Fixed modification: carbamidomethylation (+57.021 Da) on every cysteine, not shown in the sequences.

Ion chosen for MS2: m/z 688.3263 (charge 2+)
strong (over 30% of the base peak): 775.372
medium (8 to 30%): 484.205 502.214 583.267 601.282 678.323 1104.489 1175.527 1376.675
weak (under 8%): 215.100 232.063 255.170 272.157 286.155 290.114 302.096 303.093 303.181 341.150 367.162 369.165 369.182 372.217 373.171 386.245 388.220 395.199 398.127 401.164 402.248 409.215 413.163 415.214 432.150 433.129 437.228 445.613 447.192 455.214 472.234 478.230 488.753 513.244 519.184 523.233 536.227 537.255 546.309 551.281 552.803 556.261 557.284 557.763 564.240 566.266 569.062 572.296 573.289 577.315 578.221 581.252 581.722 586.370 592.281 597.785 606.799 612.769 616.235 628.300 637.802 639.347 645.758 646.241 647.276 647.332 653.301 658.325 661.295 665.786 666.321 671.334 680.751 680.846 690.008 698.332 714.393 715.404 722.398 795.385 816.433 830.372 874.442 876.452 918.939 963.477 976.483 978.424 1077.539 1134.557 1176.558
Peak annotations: 395.199 [y3 +YGR]; 678.323 [y6 +PGE]; 775.372 [y7 +P]; 874.442 [y8 +V]; 1104.489 [y10 +DD]; 1175.527 [y11 +A]; 637.802 [y12^2+ +V]; 272.157 [b3 +TVA]; 502.214 [b5 +DD]; 601.282 [b6 +V]; 698.332 [b7 +P]; 795.385 [b8 +P]; 564.240 [y5-NH3]; 661.295 [y6-NH3]; 484.205 [b5-H2O]; 583.267 [b6-H2O]; 573.289 [a6]; 215.100 [int(DV)]; 302.096 [int(ADD)]; 401.164 [int(VADD)]
Putative peptide: TVADDVPPGEYGR
Certainty: 99%
Calculated monoisotopic mass: 1374.6416 Da
Explained intensity: 54%
Backbone bonds with an ion: 8 of 12
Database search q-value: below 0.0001
From protein: 2-polyprenylphenol 6-hydroxylase accessory protein ubiB (CCNA_03421, A0A0H3CD82)
Location: 365-377
Protein's organism: Caulobacter vibrioides
Precursor neutral mass: 1374.638 Da
Stretches of unproven order: G9-E10, Y11-R13

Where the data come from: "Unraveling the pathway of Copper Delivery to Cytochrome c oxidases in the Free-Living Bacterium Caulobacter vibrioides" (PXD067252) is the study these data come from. This one is from Caulobacter vibrioides NA1000. Sample details: strain: NA1000; material: whole cells. The protease used was trypsin. Mass spectrometer used: timsTOF Pro.